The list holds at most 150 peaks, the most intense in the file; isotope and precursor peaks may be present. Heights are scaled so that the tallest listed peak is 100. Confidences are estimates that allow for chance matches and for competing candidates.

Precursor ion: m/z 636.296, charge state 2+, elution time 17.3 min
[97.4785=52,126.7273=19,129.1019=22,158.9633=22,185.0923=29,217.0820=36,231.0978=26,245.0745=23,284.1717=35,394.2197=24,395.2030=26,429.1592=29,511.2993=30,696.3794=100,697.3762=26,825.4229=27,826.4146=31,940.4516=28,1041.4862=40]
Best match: ETTDEGQVQHK [0.99]
Molecular formula: C51H82N16O22; Intensity explained: 61%; Bond coverage: 6 of 10; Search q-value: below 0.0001; Protein: 3-ketodihydrosphingosine reductase TSC10 (TSC10, P38342); Position in protein: 62-72; Taxon: Saccharomyces cerevisiae; Neutral mass: 1270.577 Da; Order not fixed by the main ion series: E1-T2, G6-Q7, V8-Q9, H10-K11
Identified fragments: {"696.38": "y6", "217.08": "internal-TD", "284.17": "y2", "511.30": "y4", "429.16": "b4-H2O", "940.45": "y8", "825.42": "y7", "231.10": "b2", "395.20": "y3-NH3", "394.22": "y3-H2O", "129.10": "y1-H2O"}

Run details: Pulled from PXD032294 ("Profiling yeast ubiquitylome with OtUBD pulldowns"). The sample analysed here came from Saccharomyces cerevisiae. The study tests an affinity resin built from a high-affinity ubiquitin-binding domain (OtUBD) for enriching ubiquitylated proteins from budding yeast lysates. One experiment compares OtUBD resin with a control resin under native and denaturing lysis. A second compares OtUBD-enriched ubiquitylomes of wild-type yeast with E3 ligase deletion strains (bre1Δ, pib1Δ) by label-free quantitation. Sample conditions: material: whole cell lysate, affinity pulldown eluate; medium: YPD; time: mid-exponential phase. For digestion, trypsin was used. Tandem mass spectra were obtained on Q Exactive.